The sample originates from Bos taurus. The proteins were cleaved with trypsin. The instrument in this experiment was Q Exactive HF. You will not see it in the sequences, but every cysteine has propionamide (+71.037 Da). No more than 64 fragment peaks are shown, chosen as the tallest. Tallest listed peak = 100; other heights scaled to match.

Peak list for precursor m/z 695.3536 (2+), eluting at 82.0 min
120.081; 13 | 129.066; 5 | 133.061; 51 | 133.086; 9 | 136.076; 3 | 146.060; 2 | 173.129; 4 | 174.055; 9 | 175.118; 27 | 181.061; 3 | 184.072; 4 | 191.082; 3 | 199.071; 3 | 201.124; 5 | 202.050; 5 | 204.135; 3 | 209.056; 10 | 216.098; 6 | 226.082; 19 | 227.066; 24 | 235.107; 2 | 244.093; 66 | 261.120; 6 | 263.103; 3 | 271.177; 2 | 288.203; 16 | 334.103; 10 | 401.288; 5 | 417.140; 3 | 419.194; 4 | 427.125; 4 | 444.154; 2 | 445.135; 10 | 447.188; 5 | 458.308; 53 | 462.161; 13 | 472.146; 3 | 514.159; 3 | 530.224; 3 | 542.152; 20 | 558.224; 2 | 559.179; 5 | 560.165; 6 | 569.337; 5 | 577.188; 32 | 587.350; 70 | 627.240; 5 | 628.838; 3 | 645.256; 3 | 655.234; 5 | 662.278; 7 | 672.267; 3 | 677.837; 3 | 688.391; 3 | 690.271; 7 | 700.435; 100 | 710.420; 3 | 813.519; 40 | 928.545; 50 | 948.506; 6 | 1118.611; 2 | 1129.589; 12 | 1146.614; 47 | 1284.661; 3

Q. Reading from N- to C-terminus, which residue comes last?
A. R = arginine.

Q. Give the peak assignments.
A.
ion	m/z
y_1+	175.118
y_2+	288.203
y_3+	401.288
y_4+	458.308
y_5+	587.350
y_6+	700.435
y_7+	813.519
y_8+	928.545
y_9+	1146.614
b_2+	244.093
b_3+	462.161
b_4+	577.188
b_5+	690.271
y_2-NH3+	271.177
y_5-H2O+	569.337
y_9-NH3+	1129.589
y_10-H2O++	628.838
b_2-H2O+	226.082
b_2-NH3+	227.066
b_3-H2O+	444.154
b_3-NH3+	445.135
b_4-H2O+	559.179
b_4-NH3+	560.165
b_5-H2O+	672.267
a_2+	216.098
a_5+	662.278
int(W[Dioxidation]D)	334.103
int(W[Dioxidation]DI)	447.188

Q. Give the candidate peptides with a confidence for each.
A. DQW[Dioxidation]DIIEGLIR (prob. 0.90)

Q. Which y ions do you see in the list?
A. y1, y2, y3, y4, y5, y6, y7, y8 and y9.

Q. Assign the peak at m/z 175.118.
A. The peak at m/z 175.118 belongs to y_1+, i.e. the last residue (R), charge 1+.

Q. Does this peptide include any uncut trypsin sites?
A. Zero.

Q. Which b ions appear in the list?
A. b2, b3, b4 and b5.